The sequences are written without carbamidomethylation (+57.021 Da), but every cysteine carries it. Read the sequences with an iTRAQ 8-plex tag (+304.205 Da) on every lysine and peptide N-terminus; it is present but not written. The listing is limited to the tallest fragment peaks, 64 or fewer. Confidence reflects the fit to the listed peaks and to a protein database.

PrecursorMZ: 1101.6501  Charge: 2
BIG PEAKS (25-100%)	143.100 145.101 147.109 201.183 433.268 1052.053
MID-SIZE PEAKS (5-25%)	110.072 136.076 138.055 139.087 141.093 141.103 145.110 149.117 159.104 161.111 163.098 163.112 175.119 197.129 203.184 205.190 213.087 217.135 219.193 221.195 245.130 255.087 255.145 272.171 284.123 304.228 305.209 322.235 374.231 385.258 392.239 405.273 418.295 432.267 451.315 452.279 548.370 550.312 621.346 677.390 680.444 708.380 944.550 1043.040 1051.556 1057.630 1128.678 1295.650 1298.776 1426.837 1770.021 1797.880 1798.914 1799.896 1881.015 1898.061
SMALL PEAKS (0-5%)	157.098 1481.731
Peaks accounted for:
136.076 → immonium Y
175.119 → y1
255.145 → y2-NH3
272.171 → y2
305.209 → intact tag
385.258 → y3
405.273 → a1
433.268 → b1
677.390 → b3
680.444 → y6
944.550 → y8
1057.630 → y9
1128.678 → y10
1298.776 → y12
1426.837 → y13
1770.021 → y16
Top candidate: QPFVQGLALYTPVVLPR, 99%
Modifications: only the fixed ones | Chemical formula: C98[13C]7H168N25[15N]O25 | Calculated monoisotopic mass: 2201.2879 Da | Share of listed intensity explained: 33% | Species: Homo sapiens | Measured neutral mass: 2201.286 Da | Order not fixed by the main ion series: P2-F3, G6-L7, Y10-T11, P12-V14

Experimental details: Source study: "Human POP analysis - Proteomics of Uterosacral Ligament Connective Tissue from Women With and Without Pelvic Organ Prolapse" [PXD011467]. Sample species: Homo sapiens. Sample conditions: material: uterosacral ligament connective tissue. The proteins underwent trypsin digestion. MS instrument: Q Exactive.